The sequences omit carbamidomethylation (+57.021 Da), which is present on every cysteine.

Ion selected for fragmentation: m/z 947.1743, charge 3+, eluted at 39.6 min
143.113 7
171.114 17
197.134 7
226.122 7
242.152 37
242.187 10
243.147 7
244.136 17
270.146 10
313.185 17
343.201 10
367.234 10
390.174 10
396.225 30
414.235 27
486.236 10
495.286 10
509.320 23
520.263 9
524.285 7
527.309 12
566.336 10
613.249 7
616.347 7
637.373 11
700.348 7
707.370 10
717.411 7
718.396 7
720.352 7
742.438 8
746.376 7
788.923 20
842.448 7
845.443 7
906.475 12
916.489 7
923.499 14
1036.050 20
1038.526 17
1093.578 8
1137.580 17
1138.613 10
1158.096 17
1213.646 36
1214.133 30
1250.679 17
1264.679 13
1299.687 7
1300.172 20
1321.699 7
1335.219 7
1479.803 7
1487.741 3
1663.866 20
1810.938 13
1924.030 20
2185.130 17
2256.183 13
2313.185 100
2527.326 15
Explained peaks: 923.499 (y8), 1038.526 (y9), 1137.580 (y10), 1250.679 (y11), 1321.699 (y12), 1479.803 (y14), 788.923 (y15++), 1663.866 (y16), 1810.938 (y17), 1924.030 (y18), 1036.050 (y19++), 2185.130 (y20), 2256.183 (y21), 2313.185 (y22), 1213.646 (y23++), 2527.326 (y24), 1299.687 (y25++), 1335.219 (y26++), 171.114 (b2), 242.152 (b3), 313.185 (b4), 414.235 (b5), 916.489 (b10), 906.475 (y8-NH3), 396.225 (b5-H2O), 566.336 (b7-H2O), 637.373 (b8-H2O), 343.201 (int VDK)
Potential peptides:
1. AVAATIGANFIFSPASAIVDKYIGESAR	high
Molecular formula: C129H203N33O39; Theoretical neutral mass: 2838.4916 Da; Measured neutral mass: 2838.501 Da; Order not shown by the fragments: A1-V2, A15-S16, K21-R28

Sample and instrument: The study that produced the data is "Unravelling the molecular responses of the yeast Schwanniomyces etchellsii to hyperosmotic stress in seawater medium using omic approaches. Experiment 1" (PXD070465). Sample conditions: organism: Schwanniomyces etchellsii; strain: CECT 11406; material: yeast cells. The protein sample was treated with trypsin for digestion. Mass spectrometer: TripleTOF 6600+.